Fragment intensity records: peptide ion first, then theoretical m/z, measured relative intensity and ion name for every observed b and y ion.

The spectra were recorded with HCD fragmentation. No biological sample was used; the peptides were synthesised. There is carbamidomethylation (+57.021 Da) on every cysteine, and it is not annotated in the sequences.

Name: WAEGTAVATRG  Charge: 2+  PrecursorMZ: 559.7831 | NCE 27
232.140 [2] = y2+
258.124 [64] = b2+
333.188 [7] = y3+
387.166 [18] = b3+
404.225 [35] = y4+
431.225 [2] = y9++
444.188 [4] = b4+
466.743 [1] = y10++
503.294 [31] = y5+
522.267 [2] = b10++
545.235 [3] = b5+
574.331 [39] = y6+
616.273 [4] = b6+
675.378 [18] = y7+
715.341 [3] = b7+
732.400 [59] = y8+
861.442 [100] = y9+
932.480 [40] = y10+

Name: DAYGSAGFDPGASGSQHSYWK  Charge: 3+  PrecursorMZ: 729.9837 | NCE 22
147.113 [3] = y1+
187.071 [17] = b2+
333.192 [3] = y2+
350.135 [23] = b3+
407.156 [15] = b4+
494.188 [10] = b5+
496.255 [2] = y3+
565.225 [9] = b6+
583.287 [4] = y4+
622.247 [4] = b7+
652.805 [64] = y12++
710.318 [22] = y13++
720.346 [7] = y5+
783.852 [18] = y14++
812.363 [92] = y15++
847.882 [52] = y16++
891.398 [40] = y17++
919.908 [100] = y18++
1001.440 [21] = y19++
1304.602 [10] = y12+

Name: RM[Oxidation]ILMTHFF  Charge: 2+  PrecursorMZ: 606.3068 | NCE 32
166.086 [64] = y1+
313.155 [50] = y2+
450.233 [3] = b7++
899.459 [100] = b7+
1046.527 [43] = b8+

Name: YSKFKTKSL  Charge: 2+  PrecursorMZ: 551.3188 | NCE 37
132.102 [38] = y1+
219.134 [75] = y2+
251.103 [25] = b2+
347.229 [36] = y3+
362.224 [6] = y6++
379.198 [13] = b3+
426.271 [32] = y7++
442.255 [10] = b7++
448.277 [37] = y4+
469.787 [50] = y8++
485.771 [17] = b8++
526.266 [46] = b4+
576.372 [60] = y5+
654.361 [11] = b5+
723.440 [100] = y6+
755.409 [13] = b6+
851.535 [36] = y7+
883.504 [9] = b7+
938.567 [33] = y8+

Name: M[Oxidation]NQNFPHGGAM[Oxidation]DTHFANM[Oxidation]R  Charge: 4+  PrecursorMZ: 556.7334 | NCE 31
175.119 [17] = y1+
262.086 [20] = b2+
390.144 [11] = b3+
396.185 [31] = y6++
409.174 [5] = y10+++
436.197 [10] = y3+
446.708 [100] = y7++
492.875 [32] = y13+++
504.222 [29] = y8++
507.234 [37] = y4+
525.226 [82] = y14+++
574.249 [23] = y15+++
577.740 [9] = y9++
612.263 [27] = y16+++
654.303 [78] = y5+
654.949 [10] = y17+++
670.280 [65] = y12++
692.964 [17] = y18+++
738.809 [18] = y13++
787.335 [49] = y14++
791.362 [12] = y6+
892.409 [18] = y7+

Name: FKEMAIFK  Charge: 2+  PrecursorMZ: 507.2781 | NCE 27
147.113 [14] = y1+
276.171 [30] = b2+
294.181 [25] = y2+
405.213 [10] = b3+
407.265 [5] = y3+
433.744 [47] = y7++
478.302 [7] = y4+
536.254 [2] = b4+
607.291 [4] = b5+
609.343 [18] = y5+
720.375 [17] = b6+
738.385 [100] = y6+
866.480 [10] = y7+
867.443 [7] = b7+

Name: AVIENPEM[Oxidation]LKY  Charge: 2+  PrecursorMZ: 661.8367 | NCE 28
171.113 [64] = b2+
182.081 [8] = y1+
284.197 [35] = b3+
310.176 [23] = y2+
398.699 [6] = y6++
413.239 [17] = b4+
423.260 [6] = y3+
455.721 [9] = y7++
520.242 [3] = y8++
527.282 [9] = b5+
570.296 [10] = y4+
571.300 [2] = b10++
576.784 [23] = y9++
624.335 [1] = b6+
626.318 [1] = y10++
699.338 [6] = y5+
753.378 [1] = b7+
796.391 [100] = y6+
900.413 [3] = b8+
910.434 [74] = y7+
1013.497 [4] = b9+
1039.476 [65] = y8+
1152.561 [45] = y9+

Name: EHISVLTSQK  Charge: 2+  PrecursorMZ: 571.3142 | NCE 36
147.113 [37] = y1+
267.109 [100] = b2+
275.171 [11] = y2+
362.203 [24] = y3+
380.193 [33] = b3+
463.251 [30] = y4+
467.225 [7] = b4+
506.793 [8] = y9++
566.293 [3] = b5+
576.335 [18] = y5+
675.404 [10] = y6+
679.377 [4] = b6+
762.436 [53] = y7+
875.520 [31] = y8+

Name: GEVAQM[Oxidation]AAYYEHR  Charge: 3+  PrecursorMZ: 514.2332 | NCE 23
175.119 [2] = y1+
187.071 [34] = b2+
286.140 [14] = b3+
302.646 [1] = y4++
312.178 [3] = y2+
357.177 [3] = b4+
384.177 [2] = y5++
419.696 [2] = y6++
441.220 [4] = y3+
455.214 [2] = y7++
485.235 [1] = b5+
528.732 [11] = y8++
592.761 [26] = y9++
604.284 [7] = y4+
628.280 [100] = y10++
632.271 [1] = b6+
677.814 [89] = y11++
703.308 [1] = b7+
767.347 [9] = y5+
774.345 [2] = b8+
838.384 [4] = y6+
909.421 [5] = y7+
1056.457 [3] = y8+

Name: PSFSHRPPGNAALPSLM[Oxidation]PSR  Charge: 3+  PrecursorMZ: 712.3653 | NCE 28
175.119 [16] = y1+
185.092 [21] = b2+
359.204 [7] = y3+
402.208 [38] = y7++
419.193 [6] = b4+
458.750 [8] = y8++
539.265 [12] = b10++
574.783 [33] = b11++
610.302 [92] = b12++
619.323 [6] = y5+
666.844 [57] = b13++
706.355 [23] = y6+
790.422 [14] = y15++
803.408 [100] = y7+
858.952 [14] = y16++
902.468 [24] = y17++
916.492 [8] = y8+
976.002 [12] = y18++
987.529 [14] = y9+
1019.518 [43] = y19++
1219.597 [10] = b12+
1332.681 [17] = b13+